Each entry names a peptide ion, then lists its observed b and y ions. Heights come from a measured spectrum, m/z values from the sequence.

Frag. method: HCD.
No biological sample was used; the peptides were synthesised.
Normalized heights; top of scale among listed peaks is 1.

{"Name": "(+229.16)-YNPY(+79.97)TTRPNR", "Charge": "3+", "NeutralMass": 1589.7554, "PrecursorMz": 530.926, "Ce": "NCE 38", "peaks": [[175.119, 0.31, "y(1)"], [193.611, 0.01, "y(3)++"], [271.662, 0.08, "y(4)++"], [289.162, 0.01, "y(2)"], [322.185, 0.11, "y(5)++"], [372.709, 0.12, "y(6)++"], [386.215, 0.43, "y(3)"], [393.234, 0.15, "b(1)"], [507.276, 1.00, "b(2)"], [542.750, 0.29, "y(8)++"], [599.772, 0.23, "y(9)++"], [603.281, 0.13, "b(7)++"], [604.329, 0.02, "b(3)"], [643.363, 0.02, "y(5)"], [708.829, 0.19, "b(9)++"], [744.411, 0.02, "y(6)"], [847.359, 0.05, "b(4)"], [948.407, 0.03, "b(5)"], [987.441, 0.03, "y(7)"], [1084.494, 0.08, "y(8)"], [1198.536, 0.02, "y(9)"]]}

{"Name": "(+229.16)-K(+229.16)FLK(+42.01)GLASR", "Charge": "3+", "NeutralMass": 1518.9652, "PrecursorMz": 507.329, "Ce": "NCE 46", "peaks": [[175.119, 0.82, "y(1)"], [262.151, 0.13, "y(2)"], [294.218, 0.40, "b(1)++"], [333.188, 0.14, "y(3)"], [367.752, 0.44, "b(2)++"], [424.294, 0.31, "b(3)++"], [446.272, 0.09, "y(4)"], [503.294, 0.49, "y(5)"], [509.347, 0.59, "b(4)++"], [537.857, 1.00, "b(5)++"], [587.428, 0.14, "b(1)"], [594.399, 0.16, "b(6)++"], [629.918, 0.05, "b(7)++"], [673.399, 0.35, "y(6)"], [734.497, 0.07, "b(2)"], [786.483, 0.16, "y(7)"], [847.581, 0.05, "b(3)"], [933.552, 0.26, "y(8)"], [1074.708, 0.04, "b(5)"]]}

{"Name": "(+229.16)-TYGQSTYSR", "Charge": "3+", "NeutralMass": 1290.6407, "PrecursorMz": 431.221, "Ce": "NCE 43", "peaks": [[175.119, 0.73, "y(1)"], [262.151, 0.44, "y(2)"], [425.214, 0.52, "y(3)"], [494.281, 1.00, "b(2)"], [526.262, 0.40, "y(4)"], [551.303, 0.18, "b(3)"], [613.294, 0.80, "y(5)"], [741.353, 0.05, "y(6)"], [798.374, 0.11, "y(7)"]]}

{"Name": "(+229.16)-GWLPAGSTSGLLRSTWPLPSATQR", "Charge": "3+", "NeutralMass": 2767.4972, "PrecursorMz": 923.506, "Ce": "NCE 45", "peaks": [[159.092, 0.87, "Imm-W"], [175.119, 0.50, "y(1)"], [287.192, 0.95, "b(1)"], [303.178, 0.08, "y(2)"], [330.177, 0.02, "y(6)++"], [404.225, 0.06, "y(3)"], [473.271, 1.00, "b(2)"], [475.262, 0.07, "y(4)"], [562.294, 0.05, "y(5)"], [586.355, 0.71, "b(3)"], [659.347, 0.34, "y(6)"], [683.408, 0.03, "b(4)"], [754.445, 0.11, "b(5)"], [763.438, 0.02, "b(13)++"], [772.431, 0.08, "y(7)"], [811.466, 0.13, "b(6)"], [857.478, 0.04, "b(15)++"], [869.484, 0.46, "y(8)"], [885.487, 0.03, "y(16)++"], [898.498, 0.09, "b(7)"], [950.518, 0.05, "b(16)++"], [999.546, 0.06, "b(8)"], [1043.556, 0.02, "y(20)++"], [1055.563, 0.15, "y(9)"], [1086.578, 0.03, "b(9)"], [1092.082, 0.06, "y(21)++"], [1143.600, 0.10, "b(10)"], [1148.624, 0.03, "y(22)++"], [1156.611, 0.07, "y(10)"], [1243.643, 0.15, "y(11)"], [1256.684, 0.04, "b(11)"], [1399.744, 0.05, "y(12)"]]}

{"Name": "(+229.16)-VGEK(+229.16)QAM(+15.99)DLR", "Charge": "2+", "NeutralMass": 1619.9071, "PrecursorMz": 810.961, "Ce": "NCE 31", "peaks": [[175.119, 0.11, "y(1)"], [288.203, 1.00, "y(2)"], [329.239, 0.08, "b(1)"], [403.230, 0.02, "y(3)"], [515.303, 0.04, "b(3)"], [553.813, 0.04, "y(7)++"], [618.334, 0.01, "y(8)++"], [621.302, 0.01, "y(5)"], [646.845, 0.03, "y(9)++"], [667.363, 0.02, "b(8)++"], [723.905, 0.02, "b(9)++"], [872.561, 0.03, "b(4)"], [1000.619, 0.02, "b(5)"], [1071.656, 0.02, "b(6)"], [1106.619, 0.02, "y(7)"], [1292.683, 0.05, "y(9)"], [1333.719, 0.37, "b(8)"], [1446.803, 0.03, "b(9)"]]}

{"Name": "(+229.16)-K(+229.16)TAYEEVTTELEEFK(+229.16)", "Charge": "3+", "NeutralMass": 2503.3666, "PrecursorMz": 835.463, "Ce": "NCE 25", "peaks": [[294.218, 0.02, "b(1)++"], [376.276, 0.34, "y(1)"], [380.260, 0.05, "b(3)++"], [461.792, 0.04, "b(4)++"], [523.344, 0.41, "y(2)"], [526.313, 0.08, "b(5)++"], [590.834, 0.17, "b(6)++"], [613.329, 0.03, "y(8)++"], [640.369, 0.54, "b(7)++"], [652.387, 0.45, "y(3)"], [690.892, 0.45, "b(8)++"], [741.416, 0.28, "b(9)++"], [781.429, 0.64, "y(4)"], [805.938, 1.00, "b(10)++"], [862.480, 0.71, "b(11)++"], [894.513, 0.38, "y(5)"], [927.001, 0.56, "b(12)++"], [991.522, 0.51, "b(13)++"], [1023.556, 0.19, "y(6)"], [1065.056, 0.21, "b(14)++"], [1124.604, 0.21, "y(7)"], [1180.661, 0.03, "b(6)"], [1225.651, 0.22, "y(8)"], [1279.730, 0.07, "b(7)"], [1324.720, 0.03, "y(9)"], [1380.777, 0.06, "b(8)"], [1453.762, 0.04, "y(10)"]]}